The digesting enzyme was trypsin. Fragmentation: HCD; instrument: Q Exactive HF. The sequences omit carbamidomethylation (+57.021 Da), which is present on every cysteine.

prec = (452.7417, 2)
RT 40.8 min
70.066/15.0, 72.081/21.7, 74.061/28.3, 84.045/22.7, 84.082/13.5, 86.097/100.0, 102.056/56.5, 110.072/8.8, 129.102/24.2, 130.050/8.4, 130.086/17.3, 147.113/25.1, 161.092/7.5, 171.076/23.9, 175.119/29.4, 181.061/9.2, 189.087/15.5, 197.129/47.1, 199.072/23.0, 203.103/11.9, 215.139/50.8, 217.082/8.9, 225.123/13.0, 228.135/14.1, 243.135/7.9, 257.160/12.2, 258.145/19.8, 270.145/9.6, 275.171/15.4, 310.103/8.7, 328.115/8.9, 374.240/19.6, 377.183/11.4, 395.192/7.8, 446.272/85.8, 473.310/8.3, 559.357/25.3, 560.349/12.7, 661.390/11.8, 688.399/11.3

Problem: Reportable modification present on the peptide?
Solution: No modifications to list.

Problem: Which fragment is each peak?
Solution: [(175.119, "y1"), (446.272, "y4"), (559.357, "y5"), (688.399, "y6"), (217.082, "b2"), (199.072, "b2-H2O"), (328.115, "b3-H2O"), (102.056, "a1"), (189.087, "a2"), (197.129, "TL-H2O internal"), (215.139, "TL internal"), (225.123, "EI-H2O internal"), (243.135, "EI internal"), (74.061, "imm(T)"), (84.045, "imm(E-H2O)"), (86.097, "imm(L/I)")]

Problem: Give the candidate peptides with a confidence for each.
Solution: ESEIGTLR
Probability: 99%

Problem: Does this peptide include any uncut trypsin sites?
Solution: Missed sites: 0.